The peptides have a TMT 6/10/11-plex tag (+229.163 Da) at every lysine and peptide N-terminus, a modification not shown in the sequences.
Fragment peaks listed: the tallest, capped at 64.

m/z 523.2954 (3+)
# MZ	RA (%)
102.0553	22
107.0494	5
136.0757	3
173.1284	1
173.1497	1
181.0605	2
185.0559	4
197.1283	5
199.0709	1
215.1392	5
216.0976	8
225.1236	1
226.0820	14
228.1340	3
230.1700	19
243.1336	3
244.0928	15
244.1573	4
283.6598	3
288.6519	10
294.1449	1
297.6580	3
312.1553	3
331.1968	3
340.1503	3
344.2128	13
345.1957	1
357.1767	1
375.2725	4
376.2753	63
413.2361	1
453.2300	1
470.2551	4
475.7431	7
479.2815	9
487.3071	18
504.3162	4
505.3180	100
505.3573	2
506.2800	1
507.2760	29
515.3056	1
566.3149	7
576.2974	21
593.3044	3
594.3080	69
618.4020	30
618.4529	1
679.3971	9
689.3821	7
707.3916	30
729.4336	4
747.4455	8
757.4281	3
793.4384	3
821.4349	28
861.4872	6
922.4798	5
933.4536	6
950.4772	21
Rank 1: NYSINELEK
Match confidence: almost certain
Next best: none close
Mods: only the fixed ones
Chemical formula: C64[13C]8H116N14[15N]2O22
Precursor error: -1.0 ppm
From protein: glutamate dehydrogenase [NAD(P)(+)] (G3M5H4)
Order not fixed by the main ion series: none
Labelled peaks: 376.28: y1, 505.32: y2, 618.40: y3, 747.45: y4, 861.49: y5, 344.21: b1, 507.28: b2, 594.31: b3, 707.39: b4, 821.43: b5, 950.48: b6, 487.31: y2-18, 244.16: y2-18^2+, 729.43: y4-18, 576.30: b3-18, 689.38: b4-18, 933.45: b6-17, 479.28: a2, 566.31: a3, 679.40: a4, 793.44: a5, 922.48: a6, 215.14: int(EL-28), 216.10: int(NE-28), 225.12: int(EL-18), 226.08: int(NE-18), 228.13: int(IN), 243.13: int(EL), 244.09: int(NE), 357.18: int(INE), 102.06: imm E, 136.08: imm Y, 230.17: intact tag

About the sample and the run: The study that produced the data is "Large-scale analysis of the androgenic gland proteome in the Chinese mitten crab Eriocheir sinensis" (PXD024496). The sample was sourced from Eriocheir sinensis. Sample conditions: material: androgenic gland. enzyme=trypsin. MS instrument: Q Exactive HF | fragmentation: HCD.